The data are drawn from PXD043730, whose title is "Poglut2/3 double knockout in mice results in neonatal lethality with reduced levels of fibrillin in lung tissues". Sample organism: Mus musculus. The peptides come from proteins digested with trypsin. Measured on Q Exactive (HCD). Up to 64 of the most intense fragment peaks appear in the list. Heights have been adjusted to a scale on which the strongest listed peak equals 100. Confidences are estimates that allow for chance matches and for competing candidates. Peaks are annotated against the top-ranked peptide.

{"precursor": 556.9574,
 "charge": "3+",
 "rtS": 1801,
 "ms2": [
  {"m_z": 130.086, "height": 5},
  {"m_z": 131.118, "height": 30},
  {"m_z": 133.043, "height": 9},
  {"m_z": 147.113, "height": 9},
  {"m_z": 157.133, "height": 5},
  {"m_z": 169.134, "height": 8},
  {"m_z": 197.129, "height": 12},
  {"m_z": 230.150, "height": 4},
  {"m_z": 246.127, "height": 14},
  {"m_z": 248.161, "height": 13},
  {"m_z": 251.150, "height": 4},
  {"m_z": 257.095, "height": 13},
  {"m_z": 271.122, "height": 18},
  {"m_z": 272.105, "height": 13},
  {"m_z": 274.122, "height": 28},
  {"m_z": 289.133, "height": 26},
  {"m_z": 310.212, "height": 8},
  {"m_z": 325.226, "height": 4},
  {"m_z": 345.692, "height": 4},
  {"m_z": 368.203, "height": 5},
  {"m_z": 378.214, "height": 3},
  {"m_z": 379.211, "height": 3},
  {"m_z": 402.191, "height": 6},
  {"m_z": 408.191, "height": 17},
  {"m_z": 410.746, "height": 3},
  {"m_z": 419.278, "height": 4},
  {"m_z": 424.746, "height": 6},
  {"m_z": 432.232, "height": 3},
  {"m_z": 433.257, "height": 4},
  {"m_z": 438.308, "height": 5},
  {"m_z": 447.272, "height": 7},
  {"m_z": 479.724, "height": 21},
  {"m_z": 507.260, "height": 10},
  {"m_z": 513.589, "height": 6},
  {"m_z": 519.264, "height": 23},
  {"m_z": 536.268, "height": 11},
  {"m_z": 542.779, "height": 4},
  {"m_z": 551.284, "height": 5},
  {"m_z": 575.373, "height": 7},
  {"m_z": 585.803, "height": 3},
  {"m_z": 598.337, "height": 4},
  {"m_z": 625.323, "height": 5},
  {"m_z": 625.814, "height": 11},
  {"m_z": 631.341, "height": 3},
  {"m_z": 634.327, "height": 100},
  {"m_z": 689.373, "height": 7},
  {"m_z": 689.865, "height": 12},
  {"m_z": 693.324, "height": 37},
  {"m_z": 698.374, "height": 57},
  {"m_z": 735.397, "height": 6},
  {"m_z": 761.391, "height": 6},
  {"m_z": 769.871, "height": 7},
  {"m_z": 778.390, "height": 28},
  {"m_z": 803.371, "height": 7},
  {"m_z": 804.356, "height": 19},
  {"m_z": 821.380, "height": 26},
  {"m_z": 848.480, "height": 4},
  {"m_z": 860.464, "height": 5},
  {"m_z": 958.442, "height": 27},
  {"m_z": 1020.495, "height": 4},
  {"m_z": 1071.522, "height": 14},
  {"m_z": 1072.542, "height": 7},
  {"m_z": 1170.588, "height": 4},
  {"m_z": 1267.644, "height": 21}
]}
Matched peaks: 130.086 y1-NH3+; 133.043 immonium C(cam); 147.113 y1+; 169.134 PV-CO internal; 197.129 PV internal; 230.150 y2-H2O+; 246.127 a2+; 248.161 y2+; 251.150 LH internal; 274.122 b2+; 289.133 C(+57.02)K internal; 310.212 PVL internal; 325.226 KPV internal; 379.211 LHQ internal; 402.191 y7-H2O++; 408.191 y3+; 424.746 b7++; 438.308 KPVL internal; 447.272 PVLH internal; 479.724 y8++; 507.260 y4+; 519.264 y13+++; 536.268 y9++; 551.284 precursor-NH3+++; 585.803 y10++; 598.337 b5+; 625.323 y11-H2O++; 625.814 y11-NH3++; 631.341 b11++; 634.327 y11++; 689.373 y12-H2O++; 689.865 y12-NH3++; 693.324 y6+; 698.374 y12++; 769.871 y13-NH3++; 778.390 y13++; 803.371 y7-H2O+; 804.356 y7-NH3+; 821.380 y7+; 848.480 b7+; 958.442 y8+; 1071.522 y9+; 1170.588 y10+; 1267.644 y11+
Best match: IC(+57.02)KPVLHQGEVC(+57.02)TK
Estimated probability: 99%
PTMs: carbamidomethylation on C2 and carbamidomethylation on C12
Molecular formula: C71H121N21O21S2
Monoisotopic mass: 1667.8487 Da
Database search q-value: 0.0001
Species: Mus musculus
Measured neutral mass: 1667.850 Da